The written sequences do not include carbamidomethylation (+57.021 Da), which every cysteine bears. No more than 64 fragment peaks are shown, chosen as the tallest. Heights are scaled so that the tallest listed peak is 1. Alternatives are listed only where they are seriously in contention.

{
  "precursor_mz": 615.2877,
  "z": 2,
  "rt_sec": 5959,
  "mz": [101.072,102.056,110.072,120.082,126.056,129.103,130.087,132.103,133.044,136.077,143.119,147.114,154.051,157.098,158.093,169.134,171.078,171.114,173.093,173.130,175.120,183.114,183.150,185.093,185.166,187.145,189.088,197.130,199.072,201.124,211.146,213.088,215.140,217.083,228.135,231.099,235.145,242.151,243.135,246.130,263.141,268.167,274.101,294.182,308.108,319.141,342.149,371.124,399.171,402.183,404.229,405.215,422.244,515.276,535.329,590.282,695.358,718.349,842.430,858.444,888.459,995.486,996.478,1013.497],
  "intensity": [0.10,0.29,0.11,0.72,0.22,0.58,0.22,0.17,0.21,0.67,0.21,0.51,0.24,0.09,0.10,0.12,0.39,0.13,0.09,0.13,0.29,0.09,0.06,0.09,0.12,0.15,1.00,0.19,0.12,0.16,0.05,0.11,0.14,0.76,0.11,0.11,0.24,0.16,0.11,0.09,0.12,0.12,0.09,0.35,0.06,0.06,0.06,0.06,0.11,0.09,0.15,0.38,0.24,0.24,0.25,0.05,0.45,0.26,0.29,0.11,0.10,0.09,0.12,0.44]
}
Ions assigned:
m/z 189.088: a2
m/z 217.083: b2
m/z 120.082: imm. F
m/z 129.103: y1-H2O
m/z 147.114: y1
m/z 695.358: y5
m/z 1013.497: y8
m/z 405.215: y3-NH3
m/z 294.182: y2
m/z 842.430: y6
m/z 102.056: imm. E
m/z 535.329: y4
m/z 422.244: y3
m/z 130.087: y1-NH3
m/z 133.044: imm. C(cam)
m/z 242.151: IQ internal
m/z 404.229: y3-H2O
m/z 199.072: b2-H2O
m/z 996.478: y8-NH3
m/z 101.072: imm. Q
m/z 402.183: CIQ internal
m/z 274.101: b3
m/z 371.124: b4-NH3
m/z 319.141: GNF internal
m/z 308.108: FC internal
Peptide: SEGNFCIQFK, probability 0.99
Modifications: only the fixed ones
Calculated mass: 1228.5547 Da
Precursor mass error: +5.0 ppm
Matched intensity: 56%
Bond coverage: 8 of 9
Observed mass: 1228.561 Da

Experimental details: Sampled organism(s): Homo sapiens. Sample conditions: method: Q Exactive, LC-MS/MS. Fragmentation by HCD.